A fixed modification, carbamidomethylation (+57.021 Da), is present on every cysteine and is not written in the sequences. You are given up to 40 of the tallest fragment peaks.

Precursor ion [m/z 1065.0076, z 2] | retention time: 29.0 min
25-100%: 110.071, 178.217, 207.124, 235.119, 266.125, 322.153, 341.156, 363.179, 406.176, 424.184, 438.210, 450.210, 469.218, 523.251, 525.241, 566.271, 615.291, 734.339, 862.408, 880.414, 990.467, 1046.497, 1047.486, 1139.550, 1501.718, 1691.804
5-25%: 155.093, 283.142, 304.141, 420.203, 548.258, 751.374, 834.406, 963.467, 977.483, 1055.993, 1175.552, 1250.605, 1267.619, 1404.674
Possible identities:
  [-17.0265]-QQTTVSPHQGQQTTVSPHQG (confidence 99%)
Modifications: cyclisation to pyroglutamate on the N-terminus | Chemical formula: C88H137N29O33 | Mass error: +3.4 ppm | Intensity explained: 67% | Bonds covered: 10 of 19 | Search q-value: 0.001
Ion assignments:
110.071	immonium H
207.124	int(PH-28)
235.119	int(PH)
266.125	int(HQ)
304.141	int(SPH-18)
322.153	int(SPH)
341.156	y3
363.179	int(PHQ)
420.203	y4-18
424.184	b4-18
438.210	y4
450.210	int(SPHQ)
523.251	b5-18
525.241	y5
548.258	int(PHQGQ)
751.374	y14^2
862.408	b8
963.467	b18^2
990.467	b9
1047.486	b10
1055.993	precursor-18^2
1139.550	y11
1175.552	b11
1267.619	y12
1404.674	b13
1501.718	y14
1691.804	b16

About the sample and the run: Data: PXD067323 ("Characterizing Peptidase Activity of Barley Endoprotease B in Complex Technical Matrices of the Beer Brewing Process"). Species listed for the study: Hordeum vulgare subsp. vulgare and Komagataella phaffii. Data were acquired on peptides that had not been treated with a protease. Fragmentation: HCD; instrument: Orbitrap Fusion Lumos.